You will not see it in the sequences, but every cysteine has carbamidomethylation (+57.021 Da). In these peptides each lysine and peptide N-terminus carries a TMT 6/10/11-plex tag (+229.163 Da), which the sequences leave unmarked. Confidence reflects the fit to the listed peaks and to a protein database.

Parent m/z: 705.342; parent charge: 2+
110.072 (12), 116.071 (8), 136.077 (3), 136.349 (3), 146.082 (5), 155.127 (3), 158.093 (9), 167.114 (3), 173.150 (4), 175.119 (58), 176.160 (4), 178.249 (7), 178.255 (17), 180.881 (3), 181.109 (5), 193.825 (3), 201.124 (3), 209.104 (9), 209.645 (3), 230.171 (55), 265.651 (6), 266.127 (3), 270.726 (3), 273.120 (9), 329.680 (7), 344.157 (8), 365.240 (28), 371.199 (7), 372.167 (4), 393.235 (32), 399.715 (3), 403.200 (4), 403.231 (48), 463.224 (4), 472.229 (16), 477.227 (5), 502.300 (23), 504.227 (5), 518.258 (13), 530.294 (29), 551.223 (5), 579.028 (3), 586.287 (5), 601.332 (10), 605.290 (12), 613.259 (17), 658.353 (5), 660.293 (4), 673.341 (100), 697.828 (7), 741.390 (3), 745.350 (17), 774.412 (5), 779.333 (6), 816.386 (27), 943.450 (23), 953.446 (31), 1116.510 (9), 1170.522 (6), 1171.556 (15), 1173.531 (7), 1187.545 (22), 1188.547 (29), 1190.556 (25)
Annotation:
ion	m/z
parent-CH4SO²⁺	673.34
y1	175.12
intact tag	230.17
y3	403.23
b1	393.24
y9-CH4SO	953.45
b2	530.29
a1	365.24
y8-CH4SO	816.39
a2	502.30
b7-CH4SO	943.45
y7-CH4SO	745.35
b9-CH4SO	1171.56
y4	518.26
imm H	110.07
y5	605.29
b3	601.33
y2-NH3	273.12
y1-NH3	158.09
b4	658.35
b7²⁺	504.23
b5²⁺	403.20
imm Y	136.08
int HAG	266.13
b5-CH4SO	741.39
Matches:
  YHAGM(+15.99)SDLDR	99%
Molecular formula: C56[13C]4H93N16[15N]O20S
Matched intensity: 66%
Bond coverage: 8 of 9
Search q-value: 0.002
Organism: Desulfitobacterium hafniense
Precursor neutral mass: 1408.669 Da

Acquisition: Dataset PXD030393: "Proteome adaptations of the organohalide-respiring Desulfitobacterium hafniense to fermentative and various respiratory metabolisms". The sample material stems from Desulfitobacterium hafniense DCB-2. Conditions of this sample: strain: DCB-2; material: cells; extract: OFF-Gel peptide fraction; fraction: 05. enzyme=trypsin. Spectra were recorded on Orbitrap Fusion Lumos using HCD fragmentation.